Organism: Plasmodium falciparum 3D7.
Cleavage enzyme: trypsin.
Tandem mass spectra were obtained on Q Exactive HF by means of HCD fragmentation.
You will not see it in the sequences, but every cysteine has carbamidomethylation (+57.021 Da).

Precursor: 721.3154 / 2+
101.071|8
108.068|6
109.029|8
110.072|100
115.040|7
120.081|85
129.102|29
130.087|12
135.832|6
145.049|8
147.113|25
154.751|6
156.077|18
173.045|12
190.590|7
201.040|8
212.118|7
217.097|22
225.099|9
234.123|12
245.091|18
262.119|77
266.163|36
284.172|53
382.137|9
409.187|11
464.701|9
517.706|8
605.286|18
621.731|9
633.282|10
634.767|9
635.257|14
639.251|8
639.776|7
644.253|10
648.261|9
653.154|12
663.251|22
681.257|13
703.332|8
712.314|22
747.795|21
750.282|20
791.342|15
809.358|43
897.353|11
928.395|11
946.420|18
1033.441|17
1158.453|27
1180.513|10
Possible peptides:
1. FNFSHGSHEDHK, probability 0.99
PTMs: none
Molecular formula: C63H84N20O20
Calculated mass: 1440.6171 Da
Precursor mass error: -0.6 ppm
Intensity explained: 72%
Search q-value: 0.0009
From protein: Pyruvate kinase (PF3D7_0626800, C6KTA4)
Residues: 68-79
Observed mass: 1440.616 Da
Marked peaks: [(110.072, "H immonium"), (120.081, "F immonium"), (262.119, "b2"), (284.172, "y2"), (809.358, "y7"), (266.163, "y2-H2O"), (129.102, "y1-H2O"), (1158.453, "b10"), (147.113, "y1"), (712.314, "p-H2O^2"), (605.286, "a5"), (946.420, "y8"), (245.091, "b2-NH3"), (1033.441, "y9"), (791.342, "y7-H2O"), (234.123, "a2"), (130.087, "y1-NH3"), (928.395, "y8-H2O"), (897.353, "b8-NH3"), (409.187, "b3"), (1180.513, "y10"), (633.282, "b5"), (382.137, "HED internal"), (225.099, "SH internal"), (648.261, "b11^2"), (464.701, "y8-H2O^2"), (639.251, "b11-H2O^2")]